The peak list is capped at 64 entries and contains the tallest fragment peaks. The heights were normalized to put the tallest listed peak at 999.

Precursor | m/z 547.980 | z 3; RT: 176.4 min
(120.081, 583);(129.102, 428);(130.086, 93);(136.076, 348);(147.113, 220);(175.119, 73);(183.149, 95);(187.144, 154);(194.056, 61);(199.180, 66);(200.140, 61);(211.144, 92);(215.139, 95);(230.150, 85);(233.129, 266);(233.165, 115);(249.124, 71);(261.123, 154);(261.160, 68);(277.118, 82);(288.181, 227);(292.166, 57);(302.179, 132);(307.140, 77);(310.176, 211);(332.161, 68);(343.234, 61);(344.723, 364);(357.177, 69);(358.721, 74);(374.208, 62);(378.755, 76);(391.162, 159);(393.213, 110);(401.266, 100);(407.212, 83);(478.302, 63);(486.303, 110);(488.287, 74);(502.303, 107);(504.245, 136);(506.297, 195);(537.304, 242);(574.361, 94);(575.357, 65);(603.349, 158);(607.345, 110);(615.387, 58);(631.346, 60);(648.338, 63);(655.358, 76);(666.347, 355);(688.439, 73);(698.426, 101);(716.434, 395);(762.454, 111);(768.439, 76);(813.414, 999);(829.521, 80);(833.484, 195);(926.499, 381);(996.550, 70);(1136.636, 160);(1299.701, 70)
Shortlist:
1. LTKYPLLFENLYK 0.99
Mods: none
Elemental formula: C81H124N16O20
Monoisotopic mass: 1640.9178 Da
Matched intensity: 78%
Cleavages seen: 10 of 12
Order taken from the database: L1-T2, N10-L11
Assignments: 120.081 -> imm. F | 129.102 -> y1-H2O | 130.086 -> y1-NH3 | 136.076 -> imm. Y | 147.113 -> y1 | 183.149 -> internal PL-CO | 187.144 -> a2 | 211.144 -> internal PL | 215.139 -> b2 | 230.150 -> internal TK | 233.129 -> internal YP-CO | 233.165 -> internal LF-CO | 249.124 -> internal FE-CO | 261.123 -> internal YP | 261.160 -> internal LF | 277.118 -> internal FE | 292.166 -> y2-H2O | 302.179 -> b5²⁺ | 310.176 -> y2 | 343.234 -> b3 | 357.177 -> internal ENL | 358.721 -> b6²⁺ | 374.208 -> internal YPL | 391.162 -> internal FEN | 393.213 -> internal TKY | 407.212 -> y6²⁺ | 478.302 -> a4 | 488.287 -> b4-H2O | 502.303 -> internal KYPL | 504.245 -> internal LFEN | 506.297 -> b4 | 537.304 -> y4 | 575.357 -> a5 | 603.349 -> b5 | 648.338 -> y5-H2O | 666.347 -> y5 | 688.439 -> a6 | 698.426 -> b6-H2O | 716.434 -> b6 | 813.414 -> y6 | 829.521 -> b7 | 926.499 -> y7 | 1136.636 -> y9 | 1299.701 -> y10

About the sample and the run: The sample was prepared from Drosophila melanogaster. Proteins were cut into peptides with trypsin. MS instrument: Q Exactive Plus | fragmentation: HCD.